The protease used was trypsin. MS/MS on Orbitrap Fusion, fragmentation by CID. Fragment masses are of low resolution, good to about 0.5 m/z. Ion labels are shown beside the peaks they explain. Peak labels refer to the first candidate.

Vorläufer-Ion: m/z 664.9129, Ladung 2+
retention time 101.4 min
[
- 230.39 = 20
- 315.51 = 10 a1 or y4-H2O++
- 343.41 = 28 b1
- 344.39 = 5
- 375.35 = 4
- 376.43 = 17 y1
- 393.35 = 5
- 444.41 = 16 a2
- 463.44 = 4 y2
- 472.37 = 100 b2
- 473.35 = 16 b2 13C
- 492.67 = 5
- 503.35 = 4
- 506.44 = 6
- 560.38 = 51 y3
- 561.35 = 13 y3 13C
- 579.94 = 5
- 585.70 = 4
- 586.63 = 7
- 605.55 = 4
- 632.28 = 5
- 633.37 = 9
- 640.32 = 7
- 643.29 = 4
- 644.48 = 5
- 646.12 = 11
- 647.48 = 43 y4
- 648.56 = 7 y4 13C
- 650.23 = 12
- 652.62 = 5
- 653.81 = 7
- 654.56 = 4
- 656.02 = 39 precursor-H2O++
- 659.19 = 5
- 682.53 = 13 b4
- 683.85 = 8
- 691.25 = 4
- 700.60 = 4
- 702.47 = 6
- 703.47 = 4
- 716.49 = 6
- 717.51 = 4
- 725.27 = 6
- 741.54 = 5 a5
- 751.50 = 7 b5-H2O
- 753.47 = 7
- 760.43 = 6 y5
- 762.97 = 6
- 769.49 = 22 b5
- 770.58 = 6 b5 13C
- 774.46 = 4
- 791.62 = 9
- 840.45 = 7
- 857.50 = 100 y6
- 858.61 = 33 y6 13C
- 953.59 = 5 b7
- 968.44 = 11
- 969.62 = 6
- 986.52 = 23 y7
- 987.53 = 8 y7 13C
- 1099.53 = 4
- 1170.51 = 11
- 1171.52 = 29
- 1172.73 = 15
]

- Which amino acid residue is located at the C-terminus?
  Lysine [K].

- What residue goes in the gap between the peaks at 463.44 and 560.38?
  A difference of 96.94 is observed; it matches proline (P), residue mass 97.05.

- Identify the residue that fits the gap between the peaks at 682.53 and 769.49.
  Measured gap 86.96 versus residue mass 87.03: a match to serine (S).

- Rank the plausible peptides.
  [+229.1629]-IEPLSPSK[+229.1629]
How sure: 0.99
Other contenders: none

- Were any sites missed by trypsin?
  None present.

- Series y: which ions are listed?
  y1, y2, y3, y4, y5, y6 and y7.